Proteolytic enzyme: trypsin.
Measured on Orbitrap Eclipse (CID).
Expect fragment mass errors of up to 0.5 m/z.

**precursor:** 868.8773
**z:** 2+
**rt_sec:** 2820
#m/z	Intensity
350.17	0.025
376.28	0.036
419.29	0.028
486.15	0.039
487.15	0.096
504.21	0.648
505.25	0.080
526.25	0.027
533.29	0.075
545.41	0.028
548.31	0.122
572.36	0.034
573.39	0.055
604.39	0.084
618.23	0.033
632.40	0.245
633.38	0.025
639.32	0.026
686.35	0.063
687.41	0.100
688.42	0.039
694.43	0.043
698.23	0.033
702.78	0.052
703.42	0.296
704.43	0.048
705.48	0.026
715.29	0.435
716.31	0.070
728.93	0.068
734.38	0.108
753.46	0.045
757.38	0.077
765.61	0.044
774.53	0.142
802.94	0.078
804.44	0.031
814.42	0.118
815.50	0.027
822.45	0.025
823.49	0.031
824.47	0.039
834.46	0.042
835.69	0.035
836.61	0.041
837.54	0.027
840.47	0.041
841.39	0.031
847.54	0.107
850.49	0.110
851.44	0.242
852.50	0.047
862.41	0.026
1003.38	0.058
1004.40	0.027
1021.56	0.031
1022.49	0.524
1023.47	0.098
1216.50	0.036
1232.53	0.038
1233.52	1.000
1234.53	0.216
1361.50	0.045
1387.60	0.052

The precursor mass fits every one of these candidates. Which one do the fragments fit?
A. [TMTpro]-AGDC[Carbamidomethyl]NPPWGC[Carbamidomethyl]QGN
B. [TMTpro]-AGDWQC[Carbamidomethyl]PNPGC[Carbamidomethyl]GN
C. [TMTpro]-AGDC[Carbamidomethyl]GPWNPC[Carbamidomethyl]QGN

Chosen: B ([TMTpro]-AGDWQC[Carbamidomethyl]PNPGC[Carbamidomethyl]GN).

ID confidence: 99%
Annotation: 350.17 (y3); 376.28 (b1); 486.15 (y5-H2O); 487.15 (y5-NH3); 504.21 (y5); 505.25 (y5+i); 548.31 (b3); 618.23 (y6); 698.23 (y7-NH3); 715.29 (y7); 734.38 (b4); 834.46 (a5); 862.41 (b5); 1003.38 (y9); 1022.49 (b6); 1023.47 (b6+i); 1216.50 (b8-NH3); 1233.52 (b8); 1234.53 (b8+i); 1361.50 (y12); 1387.60 (b10)